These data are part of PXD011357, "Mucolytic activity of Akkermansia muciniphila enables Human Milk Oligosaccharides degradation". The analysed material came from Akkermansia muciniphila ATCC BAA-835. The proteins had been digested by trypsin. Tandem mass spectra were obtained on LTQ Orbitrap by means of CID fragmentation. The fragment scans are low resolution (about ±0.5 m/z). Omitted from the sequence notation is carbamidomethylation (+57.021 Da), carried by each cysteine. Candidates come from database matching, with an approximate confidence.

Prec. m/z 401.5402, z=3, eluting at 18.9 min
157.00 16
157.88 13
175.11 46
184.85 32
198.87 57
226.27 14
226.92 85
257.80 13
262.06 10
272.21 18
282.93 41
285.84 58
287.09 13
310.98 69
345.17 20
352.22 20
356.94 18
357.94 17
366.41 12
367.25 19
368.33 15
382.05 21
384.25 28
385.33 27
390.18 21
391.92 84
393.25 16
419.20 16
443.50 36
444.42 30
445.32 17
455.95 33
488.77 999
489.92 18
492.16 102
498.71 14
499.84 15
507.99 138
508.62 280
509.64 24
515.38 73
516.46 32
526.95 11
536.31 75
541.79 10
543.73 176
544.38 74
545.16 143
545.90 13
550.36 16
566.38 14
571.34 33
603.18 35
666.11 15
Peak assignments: 175.11 y1 +R; 352.22 y5++; 488.77 y8++ +SGE; 545.16 y9++ +I; 226.92 b2 +II
Putative peptide: IISGEMHYPR (confidence 99%)
Mods: none; Elemental formula: C53H83N15O15S; Monoisotopic mass: 1201.5914 Da; Precursor mass error: +6.1 ppm; Explained intensity: 40%; Source protein: Beta-galactosidase (Amuc_1686, B2UM60); Protein positions: 50-59; Observed mass: 1201.599 Da